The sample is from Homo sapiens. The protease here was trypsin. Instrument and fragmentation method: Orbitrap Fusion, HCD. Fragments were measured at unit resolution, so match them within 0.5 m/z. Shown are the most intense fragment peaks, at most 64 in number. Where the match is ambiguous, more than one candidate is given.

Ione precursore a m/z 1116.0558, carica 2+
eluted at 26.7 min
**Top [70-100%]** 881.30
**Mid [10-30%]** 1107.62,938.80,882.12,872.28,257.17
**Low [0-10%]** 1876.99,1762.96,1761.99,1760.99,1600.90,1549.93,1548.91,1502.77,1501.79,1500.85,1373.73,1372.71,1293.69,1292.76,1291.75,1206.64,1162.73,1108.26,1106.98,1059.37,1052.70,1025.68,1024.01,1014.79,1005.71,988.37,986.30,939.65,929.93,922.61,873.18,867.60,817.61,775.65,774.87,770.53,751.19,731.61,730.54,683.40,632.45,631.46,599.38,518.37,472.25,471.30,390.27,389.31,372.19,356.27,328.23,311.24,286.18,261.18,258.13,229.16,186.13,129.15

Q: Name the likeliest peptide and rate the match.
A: GGAAVDPDSGLEHSAHVLEKGGK
Estimated probability: 99%

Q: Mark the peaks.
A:
881.30 → y17(2+)
938.80 → y18(2+) or y9
257.17 → b4
872.28 → y17-H2O(2+)
631.46 → y6
389.31 → y4
1162.73 → y11
261.18 → y3
356.27 → b5
1025.68 → y10
328.23 → a5
518.37 → y5
186.13 → b3
867.60 → y8
1761.99 → y17+i
471.30 → b6
730.54 → y7
1760.99 → y17
229.16 → a4
1549.93 → y15+i
1291.75 → y12
1548.91 → y15
1501.79 → b16
1206.64 → b13
1293.69 → b14
632.45 → y6+i
770.53 → b9
683.40 → b8
1292.76 → y12+i
390.27 → y4+i
1600.90 → b17
472.25 → b6+i
1502.77 → b16+i
129.15 → y1-H2O

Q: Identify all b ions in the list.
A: b3, b4, b5, b6, b8, b9, b13, b14, b16 and b17.

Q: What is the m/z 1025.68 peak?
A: m/z 1025.68 is labelled y10, which refers to the last 10 residues (SAHVLEKGGK), charge 1+.

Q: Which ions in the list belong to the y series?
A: y3, y4, y5, y6, y7, y8, y10, y11, y12, y15 and y17.